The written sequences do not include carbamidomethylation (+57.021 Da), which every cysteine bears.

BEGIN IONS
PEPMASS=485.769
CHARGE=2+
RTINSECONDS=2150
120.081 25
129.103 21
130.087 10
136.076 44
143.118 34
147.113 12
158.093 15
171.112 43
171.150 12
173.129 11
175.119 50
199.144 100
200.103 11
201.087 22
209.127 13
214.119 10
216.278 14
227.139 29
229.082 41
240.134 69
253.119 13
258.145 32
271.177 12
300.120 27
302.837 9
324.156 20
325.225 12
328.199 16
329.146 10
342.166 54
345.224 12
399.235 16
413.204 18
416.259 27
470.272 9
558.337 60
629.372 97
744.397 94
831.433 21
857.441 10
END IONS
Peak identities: y1+ = 175.119 | y3+ = 345.224 | y4+ = 416.259 | y6+ = 558.337 | y7+ = 629.372 | y8+ = 744.397 | y9+ = 831.433 | b2+ = 227.139 | b3+ = 342.166 | b4+ = 413.204 | y1-NH3+ = 158.093 | y2-NH3+ = 271.177 | y3-NH3+ = 328.199 | y4-NH3+ = 399.235 | y5-NH3+ = 470.272 | b2-H2O+ = 209.127 | b3-H2O+ = 324.156 | a2+ = 199.144 | internal-GL-CO = 143.118 | internal-GL = 171.112 | internal-AAG = 200.103 | internal-AAA = 214.119 | internal-DAAA = 329.146
Suggested sequence: [Delta:H(2)C(2)]-ISDAAAAGLR
Probability correct: 90%
Other possibilities: none
Explained intensity: 67%; Bond coverage: 7 of 9; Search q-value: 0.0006; Protein's organism: Planoprotostelium fungivorum; Residues the ladder does not order: G8-L9

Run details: The proteins were cleaved with trypsin. Which instrument? Q Exactive HF.